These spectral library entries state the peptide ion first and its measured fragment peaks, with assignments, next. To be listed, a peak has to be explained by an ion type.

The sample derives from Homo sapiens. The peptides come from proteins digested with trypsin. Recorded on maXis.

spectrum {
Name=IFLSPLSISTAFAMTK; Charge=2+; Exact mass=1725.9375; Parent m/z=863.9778
#MZ,Rel. Int. (%),Annotation
233.17,5,a2
261.16,13,b2
348.20,2,internal FLS
374.25,6,b3
433.28,2,a4
461.27,10,b4
558.34,4,b5
597.30,3,y5
740.44,2,b7-H2O
856.42,13,y8
969.51,11,y9
1056.54,15,y10
1169.63,7,y11
1248.67,5,y12-H2O
1266.68,100,y12
1335.72,5,y13-H2O
1353.73,31,y13
1466.79,6,y14
1726.95,14,parent
}
Est. probability: 99%

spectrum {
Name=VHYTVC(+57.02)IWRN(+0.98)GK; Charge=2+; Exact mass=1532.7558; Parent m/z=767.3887
#MZ,Rel. Int. (%),Annotation
237.13,9,b2
400.20,14,b3
501.24,9,b4
582.29,12,b5-H2O
600.31,17,b5
665.82,13,b10++
709.34,12,y11-NH3++
717.85,19,y11++
758.38,10,parent-H2O++
758.88,20,parent-NH3++
934.45,15,y7
1033.51,18,y8
1134.57,35,y9
1297.64,100,y10
}
Est. probability: 90%

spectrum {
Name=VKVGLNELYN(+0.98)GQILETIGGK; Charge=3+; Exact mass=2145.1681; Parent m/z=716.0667
#MZ,Rel. Int. (%),Annotation
204.13,4,y2
327.24,10,b3
356.22,15,internal ILE
370.72,30,b7++
464.17,35,internal YN(+0.98)GQ
471.26,44,y9-NH3++
475.29,52,y5
479.78,13,y9++
647.34,7,y12++
695.36,16,y13-NH3++
703.88,30,y13++
710.40,23,parent-NH3+++
740.43,39,b7
830.50,44,y8
853.52,28,b8
960.01,18,y18++
999.56,22,b9-NH3
1015.59,100,y10
1016.58,22,b9
1130.61,40,y11
1131.60,92,b10
1293.66,25,y12
1316.68,30,b12
1412.76,65,b13-NH3
}
Est. probability: 99%

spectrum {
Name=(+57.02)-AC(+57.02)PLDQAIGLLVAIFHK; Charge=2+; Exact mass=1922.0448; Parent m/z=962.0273
#MZ,Rel. Int. (%),Annotation
284.17,5,y2
326.17,24,internal PLD
431.24,33,y3
454.23,30,internal PLDQ
525.27,27,internal PLDQA
544.33,21,y4
614.25,6,b5
615.36,36,y5
638.35,12,internal PLDQAI
655.40,6,y12++
714.43,33,y6
742.31,12,b6
809.48,14,y15-NH3++
813.34,38,b7
827.52,24,y7
926.43,8,b8
953.01,2,parent-H2O++
997.62,72,y9
1096.54,4,b10
1110.70,36,y10
1181.74,35,y11
1292.76,10,y12-NH3
1309.80,23,y12
1379.72,3,b13
1424.84,34,y13
1634.99,100,y15
}
Est. probability: 85%

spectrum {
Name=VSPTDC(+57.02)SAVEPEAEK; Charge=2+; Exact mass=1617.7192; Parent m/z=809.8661
#MZ,Rel. Int. (%),Annotation
347.19,2,y3
474.17,2,internal PTDC(+57.02)
500.23,3,b5
555.28,1,y5-H2O
573.29,10,y5
660.28,1,b6
702.33,6,y6
872.44,4,y8
917.40,1,b9
959.47,1,y9
1119.49,5,y10
1234.53,3,y11
1335.57,1,y12
1336.57,1,y12 13C
1414.63,5,y13-H2O
1432.63,100,y13
1519.65,5,y14
1618.72,25,parent
}
Est. probability: 99%